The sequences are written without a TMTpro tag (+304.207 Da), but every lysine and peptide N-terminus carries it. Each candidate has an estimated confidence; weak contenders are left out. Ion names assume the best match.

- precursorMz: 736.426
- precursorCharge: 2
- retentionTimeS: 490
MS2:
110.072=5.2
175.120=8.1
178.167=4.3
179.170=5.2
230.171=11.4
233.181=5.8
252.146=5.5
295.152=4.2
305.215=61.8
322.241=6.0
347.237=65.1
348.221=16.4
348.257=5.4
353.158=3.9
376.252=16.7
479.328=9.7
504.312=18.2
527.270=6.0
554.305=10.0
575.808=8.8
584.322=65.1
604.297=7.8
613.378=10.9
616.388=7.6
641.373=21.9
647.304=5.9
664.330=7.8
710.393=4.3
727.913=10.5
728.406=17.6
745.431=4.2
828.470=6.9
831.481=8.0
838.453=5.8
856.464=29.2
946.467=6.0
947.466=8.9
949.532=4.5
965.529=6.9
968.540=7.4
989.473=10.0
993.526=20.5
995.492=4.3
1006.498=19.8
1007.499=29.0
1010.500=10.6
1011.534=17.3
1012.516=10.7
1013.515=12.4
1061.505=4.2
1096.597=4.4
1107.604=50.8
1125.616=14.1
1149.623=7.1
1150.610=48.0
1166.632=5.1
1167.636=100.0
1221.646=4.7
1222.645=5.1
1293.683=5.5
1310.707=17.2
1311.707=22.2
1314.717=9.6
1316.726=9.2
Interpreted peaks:
- 175.120: y1 +R
- 252.146: y4(2+) +LSQ
- 616.388: y5 +I
- 745.431: y6 +E
- 1011.534: y8 +HE
- 856.464: b4
- 728.406: y6-17
- 993.526: y8-18
- 710.393: b3-17
- 838.453: b4-18
- 828.470: a4
- 727.913: precursor-17(2+)
- 110.072: imm. H
- 305.215: cleaved tag
Interpretation: RHEEILSQR (90%)
Chemical formula: C56[13C]7H107N19[15N]2O19 | Monoisotopic mass: 1470.8228 Da | Intensity explained: 21% | Cleavages seen: 5 of 8 | Protein: Centrosomal protein 15 (Cep15, Q8BGD0) | Location: 14-22 | Species: Mus musculus | Order not fixed by the main ion series: H2-E3, L6-Q8

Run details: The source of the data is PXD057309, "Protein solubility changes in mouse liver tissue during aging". Species of origin: Mus musculus. Sample details: run type: fraction series; material: liver; fraction: 40. Proteins were digested with trypsin. The instrument was Orbitrap Exploris 480, and the fragmentation method was HCD.